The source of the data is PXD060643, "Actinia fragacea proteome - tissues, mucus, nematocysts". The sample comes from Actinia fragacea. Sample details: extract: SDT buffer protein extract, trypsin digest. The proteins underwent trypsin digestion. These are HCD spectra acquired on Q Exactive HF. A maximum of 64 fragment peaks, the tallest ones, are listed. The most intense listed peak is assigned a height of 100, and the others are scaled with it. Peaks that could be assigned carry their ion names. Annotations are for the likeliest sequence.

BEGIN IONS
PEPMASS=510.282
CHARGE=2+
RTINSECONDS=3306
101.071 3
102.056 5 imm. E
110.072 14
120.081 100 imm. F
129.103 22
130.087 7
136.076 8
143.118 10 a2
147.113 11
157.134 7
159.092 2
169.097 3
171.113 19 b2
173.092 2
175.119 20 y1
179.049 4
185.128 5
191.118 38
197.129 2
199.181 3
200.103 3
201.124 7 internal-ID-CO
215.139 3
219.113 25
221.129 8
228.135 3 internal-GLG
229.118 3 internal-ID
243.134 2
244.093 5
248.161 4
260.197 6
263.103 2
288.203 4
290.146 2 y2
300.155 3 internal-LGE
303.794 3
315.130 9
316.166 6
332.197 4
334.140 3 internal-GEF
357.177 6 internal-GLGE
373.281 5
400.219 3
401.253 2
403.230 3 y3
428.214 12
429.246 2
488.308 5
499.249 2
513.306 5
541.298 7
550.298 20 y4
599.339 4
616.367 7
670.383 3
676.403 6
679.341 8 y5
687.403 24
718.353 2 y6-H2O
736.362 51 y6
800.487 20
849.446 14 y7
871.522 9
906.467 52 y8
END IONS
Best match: IGLGEFIDR
Posterior probability: 99%
Other candidates: nothing close
Mods: none
Molecular formula: C46H74N12O14
Calculated monoisotopic mass: 1018.5447 Da
Matched intensity: 50%
Cleavages seen: 8 of 8
Neutral mass: 1018.549 Da